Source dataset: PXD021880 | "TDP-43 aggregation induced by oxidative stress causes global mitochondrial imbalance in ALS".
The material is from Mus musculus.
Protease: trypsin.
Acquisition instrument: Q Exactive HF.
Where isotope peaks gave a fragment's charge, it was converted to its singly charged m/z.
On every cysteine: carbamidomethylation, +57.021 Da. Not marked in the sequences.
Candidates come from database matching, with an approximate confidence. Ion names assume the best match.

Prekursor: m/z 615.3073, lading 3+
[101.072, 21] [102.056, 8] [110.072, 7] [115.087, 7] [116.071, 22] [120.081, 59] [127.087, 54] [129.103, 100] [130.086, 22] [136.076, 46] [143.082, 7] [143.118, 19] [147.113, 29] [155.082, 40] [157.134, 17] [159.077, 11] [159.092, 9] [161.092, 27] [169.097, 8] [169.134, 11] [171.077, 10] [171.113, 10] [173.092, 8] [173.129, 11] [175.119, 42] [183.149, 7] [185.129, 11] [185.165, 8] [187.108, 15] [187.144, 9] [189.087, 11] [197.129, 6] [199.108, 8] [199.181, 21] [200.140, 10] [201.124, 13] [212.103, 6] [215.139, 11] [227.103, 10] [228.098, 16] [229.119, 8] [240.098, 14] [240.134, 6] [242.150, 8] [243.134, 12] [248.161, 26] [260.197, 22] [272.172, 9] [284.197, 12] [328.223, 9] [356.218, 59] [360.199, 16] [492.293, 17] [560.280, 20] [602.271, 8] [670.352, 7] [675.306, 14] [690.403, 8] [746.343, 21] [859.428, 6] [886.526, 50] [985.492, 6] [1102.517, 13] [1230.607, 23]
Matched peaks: none made
Putative peptide: unassigned